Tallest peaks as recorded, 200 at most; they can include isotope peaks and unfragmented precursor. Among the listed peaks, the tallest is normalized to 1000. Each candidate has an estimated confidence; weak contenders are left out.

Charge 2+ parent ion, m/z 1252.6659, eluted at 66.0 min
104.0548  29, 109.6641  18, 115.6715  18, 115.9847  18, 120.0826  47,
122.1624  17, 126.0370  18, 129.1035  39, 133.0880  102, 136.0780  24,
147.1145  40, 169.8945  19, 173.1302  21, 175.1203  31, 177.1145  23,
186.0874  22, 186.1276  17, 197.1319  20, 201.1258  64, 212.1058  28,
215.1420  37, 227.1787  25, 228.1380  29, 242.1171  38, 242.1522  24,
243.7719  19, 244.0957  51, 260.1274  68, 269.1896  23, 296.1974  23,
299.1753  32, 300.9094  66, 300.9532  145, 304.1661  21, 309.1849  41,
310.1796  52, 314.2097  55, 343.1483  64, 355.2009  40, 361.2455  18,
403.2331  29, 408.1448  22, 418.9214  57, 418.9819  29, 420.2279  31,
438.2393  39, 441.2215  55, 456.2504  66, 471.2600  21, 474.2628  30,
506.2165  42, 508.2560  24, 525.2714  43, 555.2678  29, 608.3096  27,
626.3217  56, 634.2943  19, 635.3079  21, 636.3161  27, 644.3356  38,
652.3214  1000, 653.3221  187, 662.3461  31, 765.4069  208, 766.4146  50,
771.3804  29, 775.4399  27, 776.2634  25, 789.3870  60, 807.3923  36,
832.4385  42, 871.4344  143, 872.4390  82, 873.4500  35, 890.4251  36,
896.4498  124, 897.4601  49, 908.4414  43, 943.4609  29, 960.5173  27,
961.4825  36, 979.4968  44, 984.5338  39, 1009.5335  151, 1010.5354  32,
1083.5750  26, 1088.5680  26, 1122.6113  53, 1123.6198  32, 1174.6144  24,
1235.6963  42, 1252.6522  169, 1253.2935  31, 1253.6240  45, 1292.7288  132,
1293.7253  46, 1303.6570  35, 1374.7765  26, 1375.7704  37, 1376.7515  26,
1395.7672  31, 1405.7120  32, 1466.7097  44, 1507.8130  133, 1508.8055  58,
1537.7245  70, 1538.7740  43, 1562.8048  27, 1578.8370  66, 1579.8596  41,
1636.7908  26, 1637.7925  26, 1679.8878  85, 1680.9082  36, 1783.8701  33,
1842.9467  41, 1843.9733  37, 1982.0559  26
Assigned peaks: 147.1145 -> y1, 310.1796 -> y2, 441.2215 -> y3, 555.2678 -> y4, 652.3214 -> y5, 765.4069 -> y6, 896.4498 -> y7, 1009.5335 -> y8, 1122.6113 -> y9, 1235.6963 -> y10, 1292.7288 -> y11, 1507.8130 -> y13, 1578.8370 -> y14, 1679.8878 -> y15, 1842.9467 -> y16, 260.1274 -> b3, 474.2628 -> b5, 662.3461 -> b7, 129.1035 -> y1-H2O, 242.1171 -> b3-H2O, 355.2009 -> b4-H2O, 456.2504 -> b5-H2O, 644.3356 -> b7-H2O, 807.3923 -> b8-H2O, 908.4414 -> b9-H2O, 979.4968 -> b10-H2O, 1252.6522 -> precursor^2, 197.1319 -> int. TL-H2O, 212.1058 -> int. PN, 215.1420 -> int. TL, 227.1787 -> int. LL, 299.1753 -> int. QGL, 343.1483 -> int. PNM, 506.2165 -> int. PNMY, 104.0548 -> immonium M, 136.0780 -> immonium Y, 653.3221 -> y5 13C, 766.4146 -> y6 13C, 897.4601 -> y7 13C, 1010.5354 -> y8 13C, 1123.6198 -> y9 13C, 1293.7253 -> y11 13C, 1508.8055 -> y13 13C
Candidate: TGTLTSTYTASQGLLLMIPNMYK [0.99]
Modified residues: none
Theoretical neutral mass: 2503.2702 Da
Matched intensity: 57%
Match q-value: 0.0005
Order taken from the database: T1-T3, L4-T5, S6-T7, S11-Q12

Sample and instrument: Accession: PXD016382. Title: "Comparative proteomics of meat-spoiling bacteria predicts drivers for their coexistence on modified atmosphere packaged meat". Experimental condition: material: bacterial cells; medium: meat simulation medium; time: exponential growth phase. Digestion enzyme: trypsin. Precursors were fragmented using HCD; instrument: Q Exactive HF-X.